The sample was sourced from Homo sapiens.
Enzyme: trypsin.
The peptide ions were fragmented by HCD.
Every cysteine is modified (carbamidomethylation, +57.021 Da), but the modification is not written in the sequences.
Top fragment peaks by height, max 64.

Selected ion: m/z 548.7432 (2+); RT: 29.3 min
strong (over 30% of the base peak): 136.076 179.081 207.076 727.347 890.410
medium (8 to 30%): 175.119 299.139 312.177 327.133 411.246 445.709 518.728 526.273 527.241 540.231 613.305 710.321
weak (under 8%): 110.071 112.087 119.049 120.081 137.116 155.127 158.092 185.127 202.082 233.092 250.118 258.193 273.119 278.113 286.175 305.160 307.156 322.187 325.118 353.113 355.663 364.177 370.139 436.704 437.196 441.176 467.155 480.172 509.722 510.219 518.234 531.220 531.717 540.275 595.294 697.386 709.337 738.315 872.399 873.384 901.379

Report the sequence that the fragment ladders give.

The precursor appears at m/z 548.7432 with charge 2+; its neutral mass is 1095.472 Da.

Take water plus a proton (19.018) as the start and read the y series from the C-terminus:
y1 175.119: +156.101 = R
y2 312.177: +137.058 = H
y3 411.246: +99.069 = V
y4 526.273: +115.027 = D
y5 613.305: +87.032 = S
y6 727.347: +114.042 = N
y7 890.410: +163.063 = Y
Remaining mass between the last y ion and MH+: 206.07 = Y with the terminal +43.01

b series, read from the N-terminus, starting from a proton (1.007):
b1 207.076: +206.069 = Y with the terminal +43.01
b2 370.139: +163.063 = Y

The match is the peptide (carb)-YYNSDVHR. Its calculated mass is 1095.473 Da.

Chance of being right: 99%
Peak annotations: 110.071: imm H, 112.087: imm R-NH3, 136.076: imm Y, 158.092: y1-NH3, 175.119: y1, 179.081: a1, 202.082: internal NS, 207.076: b1, 250.118: internal YN-CO, 278.113: internal YN, 307.156: y5²⁺, 312.177: y2, 355.663: y6-NH3²⁺, 364.177: y6²⁺, 370.139: b2, 411.246: y3, 436.704: y7-H2O²⁺, 437.196: y7-NH3²⁺, 445.709: y7²⁺, 467.155: b3-NH3, 480.172: internal YNSD, 526.273: y4, 540.231: prec-NH3²⁺, 595.294: y5-H2O, 613.305: y5, 709.337: y6-H2O, 710.321: y6-NH3, 727.347: y6, 872.399: y7-H2O, 873.384: y7-NH3, 890.410: y7